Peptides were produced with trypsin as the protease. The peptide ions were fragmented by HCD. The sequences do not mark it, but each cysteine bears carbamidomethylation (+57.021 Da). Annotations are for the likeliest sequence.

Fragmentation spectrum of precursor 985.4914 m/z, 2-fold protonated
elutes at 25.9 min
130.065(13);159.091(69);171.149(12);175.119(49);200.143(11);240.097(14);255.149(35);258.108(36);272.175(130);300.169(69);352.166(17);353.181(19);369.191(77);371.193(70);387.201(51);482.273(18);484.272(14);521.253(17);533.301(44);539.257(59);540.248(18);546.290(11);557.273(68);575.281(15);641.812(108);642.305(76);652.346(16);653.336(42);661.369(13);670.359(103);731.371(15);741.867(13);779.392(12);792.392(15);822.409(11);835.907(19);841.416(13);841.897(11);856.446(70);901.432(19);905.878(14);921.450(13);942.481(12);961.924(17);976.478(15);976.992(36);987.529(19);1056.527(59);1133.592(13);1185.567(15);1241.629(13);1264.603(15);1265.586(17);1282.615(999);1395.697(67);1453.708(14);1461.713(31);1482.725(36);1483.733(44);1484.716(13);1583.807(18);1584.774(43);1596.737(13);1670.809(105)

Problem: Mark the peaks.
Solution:
ion	m/z
imm. W	159.09
y1	175.12
a2	272.18
b2	300.17
b3-H2O	369.19
b3	387.20
y5	533.30
b5-H2O	557.27
b5	575.28
y11++	641.81
y6-H2O	652.35
y6-NH3	653.34
y6	670.36
y13++	741.87
y14++	792.39
y15++	835.91
y7	856.45
prec-H2O++	976.48
y9	1056.53
y10	1185.57
y11-H2O	1264.60
y11-NH3	1265.59
y11	1282.62
y12	1395.70
y13	1482.73
y13 iso1	1483.73
y15	1670.81

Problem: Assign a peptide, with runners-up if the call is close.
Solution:
1) WLSTSIPEAQ(+0.98)WHSSLAR [0.99]

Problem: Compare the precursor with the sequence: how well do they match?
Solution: Theoretical m/z 985.4920; mass error -0.6 ppm.